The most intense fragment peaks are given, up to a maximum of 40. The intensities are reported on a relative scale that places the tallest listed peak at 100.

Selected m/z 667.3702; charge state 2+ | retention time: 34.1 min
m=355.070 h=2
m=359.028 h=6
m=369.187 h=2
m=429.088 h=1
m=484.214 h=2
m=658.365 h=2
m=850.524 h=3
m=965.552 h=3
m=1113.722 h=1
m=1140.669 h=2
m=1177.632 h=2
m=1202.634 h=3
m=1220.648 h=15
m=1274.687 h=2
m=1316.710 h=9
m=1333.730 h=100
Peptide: RPDDVHVNIRL
Confidence in the match: strong
Calculated mass: 1332.7262 Da; Bonds covered: 4 of 10; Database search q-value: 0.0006; Order not shown by the fragments: P2-D3, V5-R10
Fragment assignments: 369.187 b3+, 484.214 b4+, 658.365 p-H2O++, 850.524 y7+, 965.552 y8+, 1177.632 y10+, 1202.634 b10+, 1333.730 p+

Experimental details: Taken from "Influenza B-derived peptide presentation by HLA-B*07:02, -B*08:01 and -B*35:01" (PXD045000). The origin of the sample is Homo sapiens. Experimental condition: strain: C1R.B*07:02; material: B-lymphoblastoid cells; genotype: transfected with HLA-B*07:02; treatment: uninfected; extract: HLA class I peptides immunopurified with W6/32 antibody; fraction: pool 8. The samples were not digested with a protease. Which instrument? Q Exactive.